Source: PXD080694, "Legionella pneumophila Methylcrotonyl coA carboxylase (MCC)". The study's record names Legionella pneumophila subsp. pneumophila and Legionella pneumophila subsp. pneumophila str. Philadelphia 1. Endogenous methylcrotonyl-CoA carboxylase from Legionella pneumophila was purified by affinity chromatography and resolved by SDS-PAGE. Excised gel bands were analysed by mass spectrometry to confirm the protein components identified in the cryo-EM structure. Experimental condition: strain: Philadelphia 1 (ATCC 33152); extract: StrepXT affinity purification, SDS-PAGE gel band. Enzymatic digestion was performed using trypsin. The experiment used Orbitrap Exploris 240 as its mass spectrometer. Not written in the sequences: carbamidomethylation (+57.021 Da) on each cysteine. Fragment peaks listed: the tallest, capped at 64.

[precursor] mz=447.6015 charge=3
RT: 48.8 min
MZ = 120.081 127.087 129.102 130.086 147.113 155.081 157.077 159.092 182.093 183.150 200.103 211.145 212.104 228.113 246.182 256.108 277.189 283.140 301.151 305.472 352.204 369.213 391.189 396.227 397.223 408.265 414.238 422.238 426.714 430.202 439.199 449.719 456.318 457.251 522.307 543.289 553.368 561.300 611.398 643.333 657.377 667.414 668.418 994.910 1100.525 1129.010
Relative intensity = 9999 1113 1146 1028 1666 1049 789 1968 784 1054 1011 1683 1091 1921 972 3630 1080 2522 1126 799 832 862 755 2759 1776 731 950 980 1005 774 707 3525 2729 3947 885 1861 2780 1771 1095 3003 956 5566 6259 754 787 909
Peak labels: y1 at 147.113, y2 at 246.182, y4 at 456.318, y5 at 553.368, y5^2+ at 277.189, y7 at 667.414, b2 at 200.103, b3 at 301.151, b4 at 414.238, b5 at 561.300, y1-H2O at 129.102, y1-NH3 at 130.086, b2-H2O at 182.093, b3-H2O at 283.140, b4-H2O at 396.227, b5-H2O at 543.289, int(GP-CO) at 127.087, int(GP) at 155.081, int(PL-CO) at 183.150, int(PL) at 211.145, int(GGP) at 212.104, imm F at 120.081
Peptide matches: {"QATIFLGGPPLVK": "very high, 99%"}
Modified residues: none
Calculated monoisotopic mass: 1339.7864 Da
Precursor error: -2.8 ppm
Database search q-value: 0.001
Source protein: Propionyl CoA carboxylase beta subunit (lpg1827, Q5ZUH1)
Location: 208-220
Organism: Legionella pneumophila
Measured neutral mass: 1339.783 Da
Peptide ends: one end was not made by the enzyme
Order not shown by the fragments: Q1-A2, P10-L11